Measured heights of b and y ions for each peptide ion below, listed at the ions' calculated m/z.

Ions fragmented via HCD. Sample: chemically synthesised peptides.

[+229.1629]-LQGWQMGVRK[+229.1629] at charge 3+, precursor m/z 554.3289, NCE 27
343.254 41 b1
344.737 7 y4++
376.276 41 y1
410.257 10 y5++
471.313 31 b2
474.287 7 y6++
528.334 45 b3
532.377 7 y2
567.326 7 y7++
595.837 38 y8++
643.355 14 b9++
659.866 100 y9++
688.467 7 y4
714.414 45 b4
819.507 7 y5
842.472 45 b5
947.566 7 y6
973.513 10 b6
1030.534 14 b7
1133.645 3 y7
1190.667 10 y8

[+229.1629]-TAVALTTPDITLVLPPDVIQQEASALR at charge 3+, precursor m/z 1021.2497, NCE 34
175.119 4 y1
288.203 1 y2
402.255 2 b2
501.323 6 b3
517.309 5 y5
572.361 11 b4
646.352 2 y6
663.854 3 y12++
685.445 18 b5
712.381 34 y13++
774.410 3 y7
786.492 19 b6
887.540 53 b7
902.469 6 y8
1015.553 7 y9
1099.620 13 b9
1114.621 12 y10
1212.704 6 b10
1229.648 7 y11
1313.751 4 b11
1326.701 12 y12
1423.754 100 y13
1426.835 3 b12
1525.904 4 b13
1536.838 15 y14
1635.906 6 y15
1638.988 3 b14
1748.990 1 y16

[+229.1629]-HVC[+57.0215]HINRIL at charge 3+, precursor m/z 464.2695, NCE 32
132.102 5 y1
184.118 2 b1++
233.652 1 b2++
245.186 8 y2
313.668 6 b3++
314.711 3 y5++
367.229 30 b1
382.197 16 b4++
401.287 2 y3
438.739 2 b5++
463.255 5 y7++
466.298 26 b2
495.761 3 b6++
512.790 2 y8++
515.330 36 y4
573.811 100 b7++
626.328 24 b3
628.414 41 y5
630.353 4 b8++
763.387 4 b4
765.473 16 y6
925.504 4 y7
1024.572 1 y8

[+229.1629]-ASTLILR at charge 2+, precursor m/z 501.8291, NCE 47
175.119 98 y1
288.203 11 y2
301.207 17 b1
388.239 25 b2
401.287 5 y3
489.287 100 b3
514.371 5 y4
602.371 60 b4
615.419 3 y5
702.451 5 y6
715.455 9 b5

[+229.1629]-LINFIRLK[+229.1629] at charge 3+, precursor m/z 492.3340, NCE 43
323.234 2 y3++
343.254 68 b1
376.276 73 y1
379.776 4 y4++
453.310 5 y5++
456.338 45 b2
489.360 59 y2
493.821 9 b6++
510.332 7 y6++
550.363 2 b7++
566.874 9 y7++
570.381 100 b3
645.461 2 y3
717.450 38 b4
758.545 2 y4
830.534 11 b5
905.613 2 y5
1019.656 5 y6
1132.740 5 y7

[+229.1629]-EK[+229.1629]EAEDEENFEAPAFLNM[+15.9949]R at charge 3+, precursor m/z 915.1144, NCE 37
175.119 14 y1
322.154 1 y2
358.739 4 b2++
359.213 9 b1
423.260 20 b3++
432.723 5 y7++
436.197 3 y3
458.779 10 b4++
523.300 18 b5++
549.281 3 y4
580.814 100 b6++
645.335 33 b7++
696.350 11 y5
709.856 43 b8++
716.471 3 b2
766.878 66 b9++
767.387 43 y6
840.412 16 b10++
845.513 3 b3
864.440 10 y7
904.933 19 b11++
916.550 2 b4
935.477 4 y8
940.452 10 b12++
1024.497 1 b14++
1045.593 2 b5
1064.519 2 y9
1160.620 5 b6
1289.662 2 b7
1418.705 2 b8
1532.748 1 b9

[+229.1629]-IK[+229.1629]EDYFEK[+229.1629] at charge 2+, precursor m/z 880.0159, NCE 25
343.254 17 b1
376.276 49 y1
472.794 7 b4++
505.318 11 y2
652.387 6 y3
692.382 9 b7++
700.512 12 b2
708.892 23 y7++
815.450 100 y4
829.555 15 b3
930.477 16 y5
944.582 93 b4
1059.520 14 y6
1107.645 10 b5
1254.714 12 b6
1383.756 35 b7
1416.777 17 y7

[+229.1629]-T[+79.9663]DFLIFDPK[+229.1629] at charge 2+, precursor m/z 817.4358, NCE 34
376.276 8 y1
411.184 5 b1
473.328 100 y2
526.211 6 b2
588.355 3 y3
673.280 3 b3
735.424 5 y4
786.364 5 b4
848.508 3 y5
899.448 4 b5
961.592 2 y6
1046.516 1 b6
1108.660 2 y7
1161.543 11 b7
1223.687 1 y8

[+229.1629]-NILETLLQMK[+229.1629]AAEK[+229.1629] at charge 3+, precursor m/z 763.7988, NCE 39
344.213 100 b1
376.276 79 y1
457.297 79 b2
502.829 26 y5++
505.318 26 y2
568.349 32 y6++
570.381 42 b3
576.355 42 y3
632.378 37 y7++
647.393 58 y4
688.920 32 y8++
699.424 42 b4
745.462 16 y9++
795.986 26 y10++
800.472 37 b5
822.002 37 b10++
857.521 16 b11++
860.508 26 y11++
893.039 11 b12++
913.556 26 b6
917.050 37 y12++
957.560 16 b13++
973.592 16 y13++
1004.650 16 y5
1026.640 21 b7
1135.691 11 y6
1154.698 11 b8
1263.750 11 y7